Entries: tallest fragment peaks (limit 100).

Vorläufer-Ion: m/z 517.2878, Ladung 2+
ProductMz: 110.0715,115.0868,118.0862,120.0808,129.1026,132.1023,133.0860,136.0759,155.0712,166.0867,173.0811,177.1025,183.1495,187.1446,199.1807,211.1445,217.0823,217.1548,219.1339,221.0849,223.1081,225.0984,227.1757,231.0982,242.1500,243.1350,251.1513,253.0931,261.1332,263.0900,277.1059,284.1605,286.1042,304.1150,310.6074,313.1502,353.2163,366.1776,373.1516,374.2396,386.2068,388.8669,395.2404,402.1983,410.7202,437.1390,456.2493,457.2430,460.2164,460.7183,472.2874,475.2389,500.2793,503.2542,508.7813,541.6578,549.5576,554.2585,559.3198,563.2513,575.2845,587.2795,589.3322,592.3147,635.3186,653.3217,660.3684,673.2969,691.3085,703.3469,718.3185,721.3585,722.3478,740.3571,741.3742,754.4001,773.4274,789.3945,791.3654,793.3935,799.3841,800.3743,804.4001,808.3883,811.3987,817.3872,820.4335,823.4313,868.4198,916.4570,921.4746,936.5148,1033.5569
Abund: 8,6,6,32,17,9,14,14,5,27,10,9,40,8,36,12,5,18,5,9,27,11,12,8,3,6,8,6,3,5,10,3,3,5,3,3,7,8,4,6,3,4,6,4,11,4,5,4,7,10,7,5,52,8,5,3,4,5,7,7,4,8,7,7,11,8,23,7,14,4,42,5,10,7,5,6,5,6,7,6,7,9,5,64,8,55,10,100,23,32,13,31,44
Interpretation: PLYTSPRTV
Match confidence: almost certain
Share of listed intensity explained: 21%
Cleavages seen: 7 of 8
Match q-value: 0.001
From protein: Triggering receptor expressed on myeloid cells 1 (TREM1, Q9NP99)
Protein's organism: Homo sapiens
Residues whose order the peaks leave open: P6-R7
Fragment ions:
118.0862: y1
136.0759: immonium Y
183.1495: a2
211.1445: b2
219.1339: y2
457.2430: b4-H2O
472.2874: y4
559.3198: y5
660.3684: y6
823.4313: y7
936.5148: y8

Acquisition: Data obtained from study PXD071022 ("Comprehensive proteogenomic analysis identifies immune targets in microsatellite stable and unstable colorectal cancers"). Origin (species): Homo sapiens. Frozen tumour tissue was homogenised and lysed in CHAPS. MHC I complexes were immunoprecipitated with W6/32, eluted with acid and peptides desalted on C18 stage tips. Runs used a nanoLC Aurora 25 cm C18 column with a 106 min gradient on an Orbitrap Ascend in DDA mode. Sample details: material: primary tumor tissue (colon); clinical group: colorectal adenocarcinoma; extract: HLA class I peptides (W6/32 immunoprecipitation). A protease was not used on the sample before the peptides were measured. Tandem mass spectra were obtained on Orbitrap Ascend.